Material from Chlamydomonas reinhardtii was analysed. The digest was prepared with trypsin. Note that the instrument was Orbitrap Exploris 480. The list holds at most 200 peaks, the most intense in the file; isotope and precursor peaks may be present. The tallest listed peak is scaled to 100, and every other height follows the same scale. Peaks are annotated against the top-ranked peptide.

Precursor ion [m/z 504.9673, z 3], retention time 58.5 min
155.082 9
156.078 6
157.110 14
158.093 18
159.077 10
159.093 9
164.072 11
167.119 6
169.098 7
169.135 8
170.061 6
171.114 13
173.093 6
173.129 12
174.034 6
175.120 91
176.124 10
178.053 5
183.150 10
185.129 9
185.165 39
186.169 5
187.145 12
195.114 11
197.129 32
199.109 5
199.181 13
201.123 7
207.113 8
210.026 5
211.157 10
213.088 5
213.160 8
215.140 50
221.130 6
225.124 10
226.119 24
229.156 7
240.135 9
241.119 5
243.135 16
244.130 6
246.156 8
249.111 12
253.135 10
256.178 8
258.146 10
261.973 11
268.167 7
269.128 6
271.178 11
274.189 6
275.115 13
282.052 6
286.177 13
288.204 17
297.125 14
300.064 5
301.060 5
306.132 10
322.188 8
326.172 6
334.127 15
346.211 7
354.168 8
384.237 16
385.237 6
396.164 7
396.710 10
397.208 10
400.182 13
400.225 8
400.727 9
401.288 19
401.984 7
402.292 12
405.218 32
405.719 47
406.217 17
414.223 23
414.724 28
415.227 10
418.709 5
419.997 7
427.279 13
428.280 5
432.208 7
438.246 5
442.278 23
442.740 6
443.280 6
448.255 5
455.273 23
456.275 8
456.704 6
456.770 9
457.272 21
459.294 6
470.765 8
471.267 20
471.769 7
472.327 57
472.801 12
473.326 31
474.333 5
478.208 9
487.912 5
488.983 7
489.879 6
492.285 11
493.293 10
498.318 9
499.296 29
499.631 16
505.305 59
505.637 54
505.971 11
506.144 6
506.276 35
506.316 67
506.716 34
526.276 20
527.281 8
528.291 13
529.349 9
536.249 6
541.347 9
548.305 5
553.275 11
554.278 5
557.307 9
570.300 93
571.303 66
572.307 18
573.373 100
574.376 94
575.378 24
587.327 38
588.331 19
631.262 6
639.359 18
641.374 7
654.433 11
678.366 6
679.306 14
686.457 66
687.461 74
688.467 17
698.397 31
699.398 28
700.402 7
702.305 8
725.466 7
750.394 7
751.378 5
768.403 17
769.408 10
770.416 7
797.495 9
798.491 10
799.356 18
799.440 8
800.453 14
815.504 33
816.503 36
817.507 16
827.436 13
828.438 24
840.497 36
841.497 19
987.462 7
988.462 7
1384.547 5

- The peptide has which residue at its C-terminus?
  It is arginine (R).

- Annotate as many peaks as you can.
  157.110: y1-H2O
158.093: y1-NH3
175.120: y1
176.124: y1 13C
256.178: b2
268.167: int(LTA-H2O)
271.178: y2-NH3
286.177: int(LTA)
288.204: y2
384.237: b3
385.237: b3 13C
401.288: y3
405.218: b7-H2O^2+
414.223: b7^2+
427.279: a4
428.280: a4 13C
438.246: b4-NH3
455.273: b4
456.275: b4 13C
470.765: b8^2+
472.327: y4
473.326: y4 13C
474.333: y4 13C2
499.296: precursor-NH3^3+
499.631: precursor-NH3^3+ 13C
553.275: b5-NH3
554.278: b5-NH3 13C
570.300: b5
571.303: b5 13C
572.307: b5 13C2
573.373: y5
686.457: y6
698.397: b6
699.398: b6 13C
700.402: b6 13C2
797.495: y7-H2O
798.491: y7-H2O 13C
799.440: a7
815.504: y7
827.436: b7

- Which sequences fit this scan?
  RVQADKELTALIR, firm